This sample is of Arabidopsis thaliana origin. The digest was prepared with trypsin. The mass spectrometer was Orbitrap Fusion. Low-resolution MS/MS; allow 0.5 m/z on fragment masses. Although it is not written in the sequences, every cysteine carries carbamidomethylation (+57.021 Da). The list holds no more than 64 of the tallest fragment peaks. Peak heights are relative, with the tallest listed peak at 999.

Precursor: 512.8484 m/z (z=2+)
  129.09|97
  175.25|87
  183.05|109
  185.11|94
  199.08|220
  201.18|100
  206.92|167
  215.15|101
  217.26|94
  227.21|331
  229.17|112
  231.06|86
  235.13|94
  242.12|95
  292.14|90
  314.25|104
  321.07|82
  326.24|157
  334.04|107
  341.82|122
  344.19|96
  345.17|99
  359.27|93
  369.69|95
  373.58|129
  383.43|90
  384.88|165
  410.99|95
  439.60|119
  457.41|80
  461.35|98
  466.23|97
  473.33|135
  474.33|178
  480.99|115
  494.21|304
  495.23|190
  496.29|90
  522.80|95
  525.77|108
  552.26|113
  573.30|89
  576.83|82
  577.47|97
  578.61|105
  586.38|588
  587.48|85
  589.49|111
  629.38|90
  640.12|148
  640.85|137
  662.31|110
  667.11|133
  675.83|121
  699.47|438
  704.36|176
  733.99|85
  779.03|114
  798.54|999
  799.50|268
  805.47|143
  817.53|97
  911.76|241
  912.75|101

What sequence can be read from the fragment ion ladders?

Given a precursor m/z of 512.8484 and a charge of 2+, the neutral mass equals 1023.682 Da.

y fragments, read from the C-terminus, starting with one water and one proton (19.018):
y1 175.25: +156.23 = R
y3 345.17: +169.92 = maybe A + V, or G + L/I; order not shown
y4 473.33: +128.16 = K/Q
y5 586.38: +113.05 = L/I
y6 699.47: +113.09 = L/I
y7 798.54: +99.07 = V
y8 911.76: +113.22 = L/I
Mass difference, last y ion to MH+: 112.93 = L/I

Starting from a proton (1.007), the b series reads from the N-terminus:
b2 227.21: +226.20 = maybe E + P, or L/I + L/I; order not shown
b3 326.24: +99.03 = V

So far the sequence reads LLVLL(K/Q)(169.92 Da)R, with masses in place of the unread parts. L = Leu or Ile.

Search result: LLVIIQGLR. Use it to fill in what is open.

169.92 = GL (calculated 170.106)
Its calculated mass is 1023.680 Da, and the precursor gives 1023.682.

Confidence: 0.99
Ions assigned: 175.25 (y1) | 227.21 (b2) | 326.24 (b3) | 345.17 (y3) | 473.33 (y4) | 586.38 (y5) | 587.48 (y5 isotope) | 699.47 (y6) | 798.54 (y7) | 799.50 (y7 isotope) | 911.76 (y8) | 912.75 (y8 isotope)